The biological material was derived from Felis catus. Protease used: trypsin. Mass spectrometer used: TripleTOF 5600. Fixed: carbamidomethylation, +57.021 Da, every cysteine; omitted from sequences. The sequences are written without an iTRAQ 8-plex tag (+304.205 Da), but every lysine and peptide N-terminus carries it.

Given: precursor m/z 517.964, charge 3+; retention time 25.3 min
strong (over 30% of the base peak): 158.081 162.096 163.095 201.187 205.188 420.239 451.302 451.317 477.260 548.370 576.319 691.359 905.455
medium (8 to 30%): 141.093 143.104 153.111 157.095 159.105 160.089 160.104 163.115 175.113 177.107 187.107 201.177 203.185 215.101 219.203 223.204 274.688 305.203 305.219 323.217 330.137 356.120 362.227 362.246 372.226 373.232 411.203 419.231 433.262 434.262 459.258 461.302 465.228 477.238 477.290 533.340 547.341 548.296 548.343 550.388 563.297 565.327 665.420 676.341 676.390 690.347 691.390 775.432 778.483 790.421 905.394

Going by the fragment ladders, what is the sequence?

A neutral mass of 1550.870 Da follows from the precursor at m/z 517.964 with charge 3+.

b ladder from the N-terminus, baseline proton = 1.007:
b1 362.227: +361.220 = G with the terminal +304.21
b2 477.260: +115.033 = D
b3 576.319: +99.059 = V
b4 691.359: +115.040 = D
b5 790.421: +99.062 = V
b6 905.455: +115.034 = D
Step from the last b ion to MH+ less water: 628.41 = an unassigned stretch

So far the sequence reads GDVDVD<628.41>, with masses in place of the unread parts.

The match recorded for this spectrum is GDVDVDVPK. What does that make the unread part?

628.41 = VPK[iTRAQ8plex] (calculated 628.422)
The peptide's calculated mass is 1550.877 Da.

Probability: 0.99
Assigned peaks: y1 (451.317), y2 (548.370), y2^2 (274.688), b1 (362.227), b2 (477.260), b3 (576.319), b4 (691.359), b5 (790.421), b6 (905.455), b2-18 (459.258)